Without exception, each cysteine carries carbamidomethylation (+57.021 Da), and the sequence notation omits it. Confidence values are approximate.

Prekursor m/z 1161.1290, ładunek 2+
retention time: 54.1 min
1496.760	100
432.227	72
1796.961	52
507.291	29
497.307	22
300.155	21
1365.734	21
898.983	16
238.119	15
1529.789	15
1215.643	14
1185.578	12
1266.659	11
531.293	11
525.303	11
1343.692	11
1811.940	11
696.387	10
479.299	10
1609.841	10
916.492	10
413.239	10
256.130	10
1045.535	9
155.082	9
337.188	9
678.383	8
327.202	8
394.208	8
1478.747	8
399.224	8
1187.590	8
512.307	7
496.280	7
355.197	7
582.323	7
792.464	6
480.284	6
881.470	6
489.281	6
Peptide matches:
- GPTVGLPGISVQGLEGSLQVPGMK - highly likely, 90%
Formula: C102H173N27O32S | Error: -1.1 ppm | Share of listed intensity explained: 59% | Cleavages seen: 11 of 23 | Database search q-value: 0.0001 | Source protein: AHNAK nucleoprotein (AHNAK, A0A3Q1NE82) | Organism: Bos taurus | Precursor neutral mass: 2320.243 Da
Fragment matches:
1496.760	100 <?>
432.227	72 <y4>
1796.961	52 <y18>
507.291	29 <b6-H2O>
497.307	22 <a6>
300.155	21 <GLE internal>
1365.734	21 <?>
898.983	16 <y18++>
238.119	15 <b3-H2O>
1529.789	15 <y15>
1215.643	14 <y12>
1185.578	12 <?>
1266.659	11 <?>
531.293	11 <y5>
525.303	11 <b6>
1343.692	11 <y13>
1811.940	11 <?>
696.387	10 <?>
479.299	10 <?>
1609.841	10 <?>
916.492	10 <y9>
413.239	10 <?>
256.130	10 <b3>
1045.535	9 <y10>
155.082	9 <b2>
337.188	9 <b4-H2O>
678.383	8 <?>
327.202	8 <a4>
394.208	8 <b5-H2O>
1478.747	8 <?>
399.224	8 <?>
1187.590	8 <?>
512.307	7 <?>
496.280	7 <?>
355.197	7 <b4>
582.323	7 <PGISVQ internal>
792.464	6 <b9>
480.284	6 <?>
881.470	6 <?>
489.281	6 <?>

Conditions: The sample is from Bos taurus. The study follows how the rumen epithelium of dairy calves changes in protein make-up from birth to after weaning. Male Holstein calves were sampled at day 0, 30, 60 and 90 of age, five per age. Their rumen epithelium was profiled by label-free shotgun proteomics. Recorded for this sample: strain: Holstein; material: rumen epithelium. The digest was prepared with trypsin. Instrument: Q Exactive HF (fragmentation by HCD).